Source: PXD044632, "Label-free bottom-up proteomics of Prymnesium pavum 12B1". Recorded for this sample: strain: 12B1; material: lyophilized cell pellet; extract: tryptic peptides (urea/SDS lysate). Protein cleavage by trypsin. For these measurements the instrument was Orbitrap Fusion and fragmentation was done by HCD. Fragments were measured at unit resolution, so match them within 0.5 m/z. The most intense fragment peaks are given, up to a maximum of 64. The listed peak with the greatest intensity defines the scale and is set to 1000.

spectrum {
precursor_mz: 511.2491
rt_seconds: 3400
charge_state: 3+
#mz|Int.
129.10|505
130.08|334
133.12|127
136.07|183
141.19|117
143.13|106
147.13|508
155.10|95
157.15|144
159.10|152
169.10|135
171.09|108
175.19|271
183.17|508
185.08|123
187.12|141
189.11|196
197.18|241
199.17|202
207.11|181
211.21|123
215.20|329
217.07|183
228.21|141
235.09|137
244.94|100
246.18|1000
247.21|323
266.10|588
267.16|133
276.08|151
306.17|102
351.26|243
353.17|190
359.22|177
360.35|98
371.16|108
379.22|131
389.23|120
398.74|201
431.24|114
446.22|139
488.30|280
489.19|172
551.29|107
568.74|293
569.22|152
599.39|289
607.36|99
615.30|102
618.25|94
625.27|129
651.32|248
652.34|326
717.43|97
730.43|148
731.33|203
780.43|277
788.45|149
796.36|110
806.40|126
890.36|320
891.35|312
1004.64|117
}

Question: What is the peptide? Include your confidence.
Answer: EGPLC[Carbamidomethyl]DETLRDVK
Posterior probability: 99%

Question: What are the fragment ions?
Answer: 246.18 -> y2, 266.10 -> b3-H2O, 147.13 -> y1, 129.10 -> y1-H2O, 568.74 -> y9^2+, 488.30 -> y8^2+, 731.33 -> y6, 159.10 -> a2, 187.12 -> b2, 228.21 -> y2-H2O, 169.10 -> b2-H2O, 379.22 -> b4-H2O or y9^3+, 625.27 -> y10^2+

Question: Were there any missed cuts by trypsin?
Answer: missed=1; after R10.